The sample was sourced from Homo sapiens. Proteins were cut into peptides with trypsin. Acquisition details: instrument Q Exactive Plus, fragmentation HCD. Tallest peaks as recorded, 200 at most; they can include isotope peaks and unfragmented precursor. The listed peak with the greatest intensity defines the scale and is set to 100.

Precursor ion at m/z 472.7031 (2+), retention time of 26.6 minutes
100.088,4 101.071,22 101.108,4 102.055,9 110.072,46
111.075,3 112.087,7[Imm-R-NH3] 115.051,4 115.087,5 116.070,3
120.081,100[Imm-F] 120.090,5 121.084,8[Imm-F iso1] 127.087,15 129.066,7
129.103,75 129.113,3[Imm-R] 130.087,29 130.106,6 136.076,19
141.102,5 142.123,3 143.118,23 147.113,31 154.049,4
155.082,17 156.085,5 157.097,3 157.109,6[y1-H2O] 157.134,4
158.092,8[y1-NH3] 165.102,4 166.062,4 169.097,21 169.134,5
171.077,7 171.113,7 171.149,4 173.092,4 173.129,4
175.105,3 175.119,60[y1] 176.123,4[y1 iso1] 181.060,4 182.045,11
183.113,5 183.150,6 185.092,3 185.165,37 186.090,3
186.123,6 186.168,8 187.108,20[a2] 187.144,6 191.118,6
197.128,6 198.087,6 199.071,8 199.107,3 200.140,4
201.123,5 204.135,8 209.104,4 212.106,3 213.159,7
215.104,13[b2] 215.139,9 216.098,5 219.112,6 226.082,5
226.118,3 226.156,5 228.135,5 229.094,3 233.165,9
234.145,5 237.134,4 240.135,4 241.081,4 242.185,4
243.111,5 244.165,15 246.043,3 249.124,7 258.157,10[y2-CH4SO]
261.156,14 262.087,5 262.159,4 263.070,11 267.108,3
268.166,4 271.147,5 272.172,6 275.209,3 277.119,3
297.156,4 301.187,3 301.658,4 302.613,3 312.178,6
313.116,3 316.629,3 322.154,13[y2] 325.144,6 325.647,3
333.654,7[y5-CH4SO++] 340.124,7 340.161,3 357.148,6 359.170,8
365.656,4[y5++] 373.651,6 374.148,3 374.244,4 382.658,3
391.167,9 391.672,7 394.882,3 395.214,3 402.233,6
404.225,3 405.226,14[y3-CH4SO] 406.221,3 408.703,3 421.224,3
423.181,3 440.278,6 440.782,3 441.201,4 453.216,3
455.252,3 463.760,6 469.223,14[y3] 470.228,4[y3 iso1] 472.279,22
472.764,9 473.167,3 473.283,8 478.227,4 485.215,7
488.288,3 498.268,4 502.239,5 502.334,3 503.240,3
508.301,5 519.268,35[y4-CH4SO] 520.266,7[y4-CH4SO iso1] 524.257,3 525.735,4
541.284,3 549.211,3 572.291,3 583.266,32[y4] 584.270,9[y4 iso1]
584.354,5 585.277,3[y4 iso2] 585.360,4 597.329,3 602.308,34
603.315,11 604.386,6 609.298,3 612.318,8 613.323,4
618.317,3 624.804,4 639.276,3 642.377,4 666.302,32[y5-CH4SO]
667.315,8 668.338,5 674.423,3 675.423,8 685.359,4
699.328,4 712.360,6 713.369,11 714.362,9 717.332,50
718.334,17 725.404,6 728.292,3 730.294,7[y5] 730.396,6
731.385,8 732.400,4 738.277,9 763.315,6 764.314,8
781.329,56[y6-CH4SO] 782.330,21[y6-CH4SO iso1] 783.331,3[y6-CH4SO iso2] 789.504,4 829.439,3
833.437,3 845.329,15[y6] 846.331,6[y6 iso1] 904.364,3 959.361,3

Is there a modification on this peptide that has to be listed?
Yep: oxidation on M3 and oxidation on M6.

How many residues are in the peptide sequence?
The peptide has 7 residues.

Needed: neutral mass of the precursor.
Multiplying (m/z − 1.00728) by 2 gives a neutral mass of 943.392 Da.

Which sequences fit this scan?
VDM(+15.99)NFM(+15.99)R, confident

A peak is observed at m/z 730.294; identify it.
At m/z 730.294 the ion is y5, which denotes the last 5 residues (MNFMR), charge 1+.